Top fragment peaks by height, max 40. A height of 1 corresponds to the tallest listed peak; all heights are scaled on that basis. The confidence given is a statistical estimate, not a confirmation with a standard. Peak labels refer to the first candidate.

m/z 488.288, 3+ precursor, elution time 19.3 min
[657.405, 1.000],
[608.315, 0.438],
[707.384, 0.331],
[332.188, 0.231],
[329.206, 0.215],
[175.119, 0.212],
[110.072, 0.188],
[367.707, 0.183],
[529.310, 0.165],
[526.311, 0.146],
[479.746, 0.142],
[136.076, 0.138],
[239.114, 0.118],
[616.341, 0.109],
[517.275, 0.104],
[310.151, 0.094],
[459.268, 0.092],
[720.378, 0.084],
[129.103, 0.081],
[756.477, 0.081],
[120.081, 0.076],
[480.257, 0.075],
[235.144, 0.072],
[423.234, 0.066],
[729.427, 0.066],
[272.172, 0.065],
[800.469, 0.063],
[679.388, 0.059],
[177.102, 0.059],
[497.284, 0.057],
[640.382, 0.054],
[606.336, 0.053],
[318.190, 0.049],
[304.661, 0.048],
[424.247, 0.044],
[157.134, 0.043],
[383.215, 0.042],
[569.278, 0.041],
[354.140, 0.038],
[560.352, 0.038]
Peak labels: 560.352 (y5), 657.405 (y6 +P), 329.206 (y6++), 756.477 (y7 +V), 239.114 (b2 +TH), 310.151 (b3 +A), 423.234 (b4 +I), 480.257 (b5 +G), 608.315 (b6 +Q), 304.661 (b6++), 707.384 (b7 +V), 129.103 (y1-H2O), 640.382 (y6-NH3), 679.388 (a7), 110.072 (Imm-H)
Assignment: THAIGQVVPGRVTK
Posterior probability: 0.99
Lower-ranked matches: none in contention
Elemental formula: C64H111N21O18
Matched intensity: 55%
Bonds covered: 8 of 13
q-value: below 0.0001
Protein: Small ribosomal subunit protein bS1 (rpsA, Q0RPU6)
Location: 328-341
Taxon: Frankia alni
Residues the ladder does not order: T1-H2, G10-K14
Apparently also in the isolation window: RLNAAHALVGSPTR, charge 3, m/z 488.28; its peaks: 175.119 (y1), 517.275 (y5), 526.311 (b5), 616.341 (y6), 729.427 (y7)

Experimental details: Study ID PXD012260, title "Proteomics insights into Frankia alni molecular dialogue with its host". Origin (species): Frankia alni ACN14a. The sample: strain: ACN14a. The digestion used trypsin. Source instrument: Q Exactive.